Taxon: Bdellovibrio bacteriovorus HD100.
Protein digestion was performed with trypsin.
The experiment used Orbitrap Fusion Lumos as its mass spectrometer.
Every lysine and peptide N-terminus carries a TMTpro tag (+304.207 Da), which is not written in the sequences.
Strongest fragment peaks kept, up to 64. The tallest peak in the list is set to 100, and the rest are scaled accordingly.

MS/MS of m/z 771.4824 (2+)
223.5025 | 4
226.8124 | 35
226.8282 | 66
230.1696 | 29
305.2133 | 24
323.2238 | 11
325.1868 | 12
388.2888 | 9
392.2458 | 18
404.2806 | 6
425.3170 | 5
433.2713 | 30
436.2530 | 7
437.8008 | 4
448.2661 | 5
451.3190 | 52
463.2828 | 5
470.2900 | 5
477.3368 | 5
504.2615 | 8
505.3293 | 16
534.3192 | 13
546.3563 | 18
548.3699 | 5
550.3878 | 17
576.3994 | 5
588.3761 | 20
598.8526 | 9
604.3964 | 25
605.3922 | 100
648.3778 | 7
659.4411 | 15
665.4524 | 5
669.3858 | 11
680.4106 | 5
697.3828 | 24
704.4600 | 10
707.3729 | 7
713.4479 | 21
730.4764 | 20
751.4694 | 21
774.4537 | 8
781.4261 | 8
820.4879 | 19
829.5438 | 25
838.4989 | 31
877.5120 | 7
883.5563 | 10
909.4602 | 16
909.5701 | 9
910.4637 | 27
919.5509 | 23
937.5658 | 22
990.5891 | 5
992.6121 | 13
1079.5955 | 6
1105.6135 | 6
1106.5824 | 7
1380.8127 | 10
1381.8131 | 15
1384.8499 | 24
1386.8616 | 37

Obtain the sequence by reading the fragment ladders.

In neutral form, the 2+ precursor at m/z 771.4824 has a mass of 1540.950 Da.

y ions, from the C-terminus, starting at water plus a proton (19.018):
y1 451.3190: +432.3012 = K(+304.21)
y3 605.3922: +154.0732 = perhaps G + P (order unknown)
y4 704.4600: +99.0678 = V
What remains between the final y ion and the whole peptide (MH+)? 837.50 = a gap of unknown composition

Starting from a proton (1.007), the b series reads from the N-terminus:
b1 392.2458: +391.2385 = S with the terminal +304.21
b2 505.3293: +113.0835 = L/I
b3 604.3964: +99.0671 = V
b4 751.4694: +147.0730 = F
b5 838.4989: +87.0295 = S
b6 937.5658: +99.0669 = V
Spacing between the final b ion and MH+ minus water: 586.38 = a gap of unknown composition

What the steps support is SLVFSV{154.0732}K; they leave the rest open. Mass does not tell L from I, so L stands for either.

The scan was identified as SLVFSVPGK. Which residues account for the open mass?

154.0732: PG, 154.074 by calculation
Total: 1540.947 Da calculated, 1540.950 Da from the precursor.

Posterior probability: 99%
Ions assigned:
whole tag	305.2133
b1	392.2458
y1	451.3190
a2	477.3368
b2	505.3293
a3	576.3994
b3	604.3964
y3	605.3922
y4	704.4600
b4	751.4694
b5-H2O	820.4879
b5	838.4989
a6	909.5701
b6-H2O	919.5509
b6	937.5658
Looks chimeric with: QILAVYVK [z=2] - b2 546.3563, y2 550.3878, b3 659.4411, y3 713.4479, b4 730.4764, b5 829.5438, y5 883.5563, b6 992.6121